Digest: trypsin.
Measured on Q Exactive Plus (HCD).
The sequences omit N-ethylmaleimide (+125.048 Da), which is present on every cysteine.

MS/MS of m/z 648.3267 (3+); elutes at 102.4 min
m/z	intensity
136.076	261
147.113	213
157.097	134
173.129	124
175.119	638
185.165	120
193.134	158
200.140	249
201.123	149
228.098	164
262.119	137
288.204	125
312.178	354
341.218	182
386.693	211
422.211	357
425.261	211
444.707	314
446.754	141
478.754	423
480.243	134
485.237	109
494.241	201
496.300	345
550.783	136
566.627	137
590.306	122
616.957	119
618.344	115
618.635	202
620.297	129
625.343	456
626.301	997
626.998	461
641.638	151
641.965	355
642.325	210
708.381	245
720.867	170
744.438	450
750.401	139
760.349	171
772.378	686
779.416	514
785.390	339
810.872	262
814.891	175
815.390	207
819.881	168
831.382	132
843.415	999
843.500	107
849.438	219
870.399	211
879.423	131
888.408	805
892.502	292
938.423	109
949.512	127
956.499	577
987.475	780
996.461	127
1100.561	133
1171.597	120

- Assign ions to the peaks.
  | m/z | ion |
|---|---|
| 175.12 | y1 +R |
| 312.18 | y2 +H |
| 425.26 | y3 +L |
| 496.30 | y4 +A |
| 625.34 | y5 +E |
| 772.38 | y6 +M[+15.9949] |
| 386.69 | y6++ |
| 843.42 | y7 +A |
| 422.21 | y7++ |
| 956.50 | y8 +L |
| 478.75 | y8++ |
| 720.87 | y13++ |
| 785.39 | y14++ +E |
| 849.44 | y15++ +K |
| 566.63 | y15+++ |
| 590.31 | y16+++ +A |
| 760.35 | b7 |
| 831.38 | b8 +A |
| 888.41 | b9 +G |
| 444.71 | b9++ |
| 987.48 | b10 +V |
| 494.24 | b10++ |
| 1100.56 | b11 +L |
| 550.78 | b11++ |
| 1171.60 | b12 +A |
| 708.38 | y6-CH4SO |
| 779.42 | y7-CH4SO |
| 892.50 | y8-CH4SO |
| 446.75 | y8-CH4SO++ |
| 228.10 | b3-H2O |
| 485.24 | b5-H2O |
| 870.40 | b9-H2O |
| 627.00 | prec-CH4SO+++ |
| 642.33 | prec-H2O+++ |
| 157.10 | GV internal |
| 200.14 | AK internal |
| 341.22 | AGVL internal |

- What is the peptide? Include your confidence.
  SSAKEQEAGVLAM[+15.9949]EALHR [0.99]